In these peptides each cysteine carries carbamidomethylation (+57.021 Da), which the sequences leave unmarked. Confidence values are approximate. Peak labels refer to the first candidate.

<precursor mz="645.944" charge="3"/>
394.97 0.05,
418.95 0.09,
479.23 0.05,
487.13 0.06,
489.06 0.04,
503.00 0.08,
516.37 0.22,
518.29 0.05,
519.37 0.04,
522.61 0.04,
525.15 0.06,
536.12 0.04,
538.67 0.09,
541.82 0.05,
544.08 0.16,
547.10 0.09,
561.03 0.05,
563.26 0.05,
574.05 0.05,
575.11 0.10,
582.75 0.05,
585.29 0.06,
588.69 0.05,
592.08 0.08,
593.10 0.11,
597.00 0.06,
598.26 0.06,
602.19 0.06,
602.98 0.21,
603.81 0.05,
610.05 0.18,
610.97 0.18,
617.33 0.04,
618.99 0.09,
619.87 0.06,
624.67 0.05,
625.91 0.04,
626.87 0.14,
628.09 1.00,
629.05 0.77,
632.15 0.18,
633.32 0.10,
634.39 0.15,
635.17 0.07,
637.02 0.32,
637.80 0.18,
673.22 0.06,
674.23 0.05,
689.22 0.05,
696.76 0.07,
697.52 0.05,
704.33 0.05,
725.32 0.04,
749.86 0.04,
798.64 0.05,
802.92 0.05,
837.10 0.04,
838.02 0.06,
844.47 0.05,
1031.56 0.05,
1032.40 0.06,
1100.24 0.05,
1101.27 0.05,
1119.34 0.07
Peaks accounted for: 632.15 (b10^2+) | 544.08 (y5) | 418.95 (y7^2+) | 673.22 (y6) | 518.29 (y9^2+) | 844.47 (y14^2+)
Proposed peptides:
#1 TFNEDFM[+15.9949]AQYEGPQSR (high, 90%)
PTMs: oxidation on M7 | Theoretical neutral mass: 1934.8105 Da | Intensity explained: 9% | Backbone bonds with an ion: 5 of 15 | From protein: Aminotransferase class I/classII large domain-containing protein (KP509_25G051100, A0A8T2RS63) | Taxon: Ceratopteris richardii | Measured neutral mass: 1934.810 Da

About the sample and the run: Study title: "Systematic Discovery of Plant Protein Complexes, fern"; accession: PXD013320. Taxon: Ceratopteris richardii. Recorded for this sample: run type: fraction series; material: frond extract; extract: native extract, size exclusion chromatography. Protein cleavage by trypsin. The instrument in this experiment was Orbitrap Fusion. Expect fragment mass errors of up to 0.5 m/z.